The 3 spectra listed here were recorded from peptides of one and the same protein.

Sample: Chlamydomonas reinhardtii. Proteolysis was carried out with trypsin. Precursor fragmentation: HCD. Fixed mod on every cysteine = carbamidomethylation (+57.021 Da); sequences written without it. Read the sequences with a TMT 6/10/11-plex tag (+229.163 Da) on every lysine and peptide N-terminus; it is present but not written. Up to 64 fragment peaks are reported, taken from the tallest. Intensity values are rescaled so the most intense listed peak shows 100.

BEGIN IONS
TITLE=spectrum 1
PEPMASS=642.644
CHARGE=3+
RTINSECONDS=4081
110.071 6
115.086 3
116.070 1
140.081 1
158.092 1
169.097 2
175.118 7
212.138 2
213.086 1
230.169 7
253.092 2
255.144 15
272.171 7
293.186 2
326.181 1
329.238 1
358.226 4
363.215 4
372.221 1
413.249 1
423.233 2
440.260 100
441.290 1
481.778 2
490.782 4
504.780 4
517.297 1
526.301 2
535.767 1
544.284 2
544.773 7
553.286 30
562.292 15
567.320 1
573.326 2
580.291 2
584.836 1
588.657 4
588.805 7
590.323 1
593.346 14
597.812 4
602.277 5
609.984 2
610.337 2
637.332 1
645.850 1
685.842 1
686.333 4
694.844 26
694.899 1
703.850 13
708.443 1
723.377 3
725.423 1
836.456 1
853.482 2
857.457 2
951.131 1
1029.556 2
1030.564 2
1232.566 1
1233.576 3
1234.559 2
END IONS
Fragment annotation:
175.12: y_1 +R
272.17: y_2 +P
440.26: y_4 +PA
723.38: y_7 +APD
358.23: b_1 +Q
293.19: b_3++ +AR
602.28: b_8++
158.09: y_1-NH3
255.14: y_2-NH3
326.18: y_3-NH3
423.23: y_4-NH3
725.42: b_5-H3PO4
363.22: b_5-H3PO4++
853.48: b_6-H3PO4
553.29: b_8-H3PO4++
588.81: b_9-H3PO4++
637.33: b_10-H3PO4++
694.84: b_11-H3PO4++
609.98: p-H3PO4+++
169.10: internal AP
213.09: internal PD
253.09: internal HD
110.07: imm H
230.17: intact tag
Best hit: QARAS[+79.9663]QHDAPDPAPR (99%)

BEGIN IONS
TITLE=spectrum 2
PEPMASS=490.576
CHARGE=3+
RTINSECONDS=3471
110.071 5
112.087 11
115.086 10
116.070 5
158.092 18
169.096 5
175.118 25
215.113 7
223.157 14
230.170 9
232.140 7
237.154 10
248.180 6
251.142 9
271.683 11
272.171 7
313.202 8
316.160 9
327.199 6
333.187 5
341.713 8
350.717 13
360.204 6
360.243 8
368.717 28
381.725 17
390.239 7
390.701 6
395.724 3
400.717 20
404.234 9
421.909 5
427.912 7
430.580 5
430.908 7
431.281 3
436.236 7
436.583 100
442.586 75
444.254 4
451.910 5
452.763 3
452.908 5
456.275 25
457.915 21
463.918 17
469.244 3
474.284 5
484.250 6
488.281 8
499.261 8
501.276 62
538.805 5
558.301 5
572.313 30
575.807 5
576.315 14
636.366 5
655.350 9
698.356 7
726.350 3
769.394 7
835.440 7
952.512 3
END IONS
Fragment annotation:
175.12: y_1 +R
232.14: y_2 +G
333.19: y_3 +T
501.28: y_5 +PA
251.14: y_5++
572.31: y_6 +A
237.15: b_2++ +SR
158.09: y_1-NH3
215.11: y_2-NH3
316.16: y_3-NH3
484.25: y_5-NH3
655.35: y_7-H3PO4
456.28: b_2-NH3
400.72: b_5-H3PO4++
436.24: b_6-H3PO4++
457.92: p-H3PO4+++
469.24: p-CH4SO+++
112.09: imm R-NH3
230.17: intact tag
Best hit: SRPM[+15.9949]T[+79.9663]APATGR (99%)

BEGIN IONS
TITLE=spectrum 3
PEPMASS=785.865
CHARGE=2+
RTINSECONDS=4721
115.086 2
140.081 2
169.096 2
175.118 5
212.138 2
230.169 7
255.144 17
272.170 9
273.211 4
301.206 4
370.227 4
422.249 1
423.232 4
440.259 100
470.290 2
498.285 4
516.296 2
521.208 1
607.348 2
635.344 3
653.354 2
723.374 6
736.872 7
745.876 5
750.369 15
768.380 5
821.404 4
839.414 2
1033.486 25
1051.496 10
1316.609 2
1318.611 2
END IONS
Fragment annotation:
175.12: y_1 +R
272.17: y_2 +P
440.26: y_4 +PA
723.37: y_7 +APD
301.21: b_1 +A
255.14: y_2-NH3
422.25: y_4-H2O
423.23: y_4-NH3
370.23: b_2-H3PO4
498.29: b_3-H3PO4
635.34: b_4-H3PO4
750.37: b_5-H3PO4
821.40: b_6-H3PO4
1033.49: b_8-H3PO4
273.21: a_1
736.87: p-H3PO4++
169.10: internal AP
230.17: intact tag
Best hit: AS[+79.9663]QHDAPDPAPR (99%)

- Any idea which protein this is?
  Uncharacterized protein (CHLRE_01g009850v5, A0A2K3E5B7).

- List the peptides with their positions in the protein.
  QARASQHDAPDPAPR (80-94), ASQHDAPDPAPR (83-94), SRPMTAPATGR (747-757).

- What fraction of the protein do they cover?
  26/1216 residues (2%).